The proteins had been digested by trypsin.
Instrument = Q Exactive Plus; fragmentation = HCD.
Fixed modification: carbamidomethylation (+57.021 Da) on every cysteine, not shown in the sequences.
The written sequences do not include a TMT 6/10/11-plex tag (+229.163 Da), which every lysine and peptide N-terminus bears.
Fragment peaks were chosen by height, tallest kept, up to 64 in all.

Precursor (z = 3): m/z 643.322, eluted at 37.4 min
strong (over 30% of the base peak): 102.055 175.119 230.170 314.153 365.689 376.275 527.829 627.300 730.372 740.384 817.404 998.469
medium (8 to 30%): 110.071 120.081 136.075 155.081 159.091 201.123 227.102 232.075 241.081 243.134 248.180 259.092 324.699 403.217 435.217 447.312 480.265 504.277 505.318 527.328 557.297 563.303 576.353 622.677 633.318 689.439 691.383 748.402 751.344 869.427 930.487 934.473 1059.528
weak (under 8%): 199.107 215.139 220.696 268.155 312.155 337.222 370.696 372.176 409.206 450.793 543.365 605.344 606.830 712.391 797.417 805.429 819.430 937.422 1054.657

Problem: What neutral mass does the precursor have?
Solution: Result 1926.944 Da; calc: (m/z − 1.00728) × 3.

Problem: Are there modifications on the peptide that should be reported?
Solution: Yes, it carries oxidation on M3.

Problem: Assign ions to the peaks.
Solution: 175.119: y1, 504.277: y4, 633.318: y5, 730.372: y6, 365.689: y6 2+, 817.404: y7, 409.206: y7 2+, 930.487: y8, 1059.528: y9, 480.265: b2, 627.300: b3, 740.384: b4, 869.427: b5, 998.469: b6, 563.303: b3-CH4SO, 805.429: b5-CH4SO, 934.473: b6-CH4SO, 712.391: a4, 199.107: int(PE-CO), 201.123: int(LS), 215.139: int(IE-CO), 227.102: int(PE), 241.081: int(EE-H2O), 243.134: int(IE), 259.092: int(EE), 372.176: int(IEE), 102.055: imm. E, 136.075: imm. Y, 230.170: intact tag

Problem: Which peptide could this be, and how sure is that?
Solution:
* SYM[+15.9949]IEELSPESIER [0.99]

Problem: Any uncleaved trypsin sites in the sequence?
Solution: No.

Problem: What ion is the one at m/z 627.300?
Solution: m/z 627.300 corresponds to b3, i.e. the first 3 residues (SYM), charge 1+.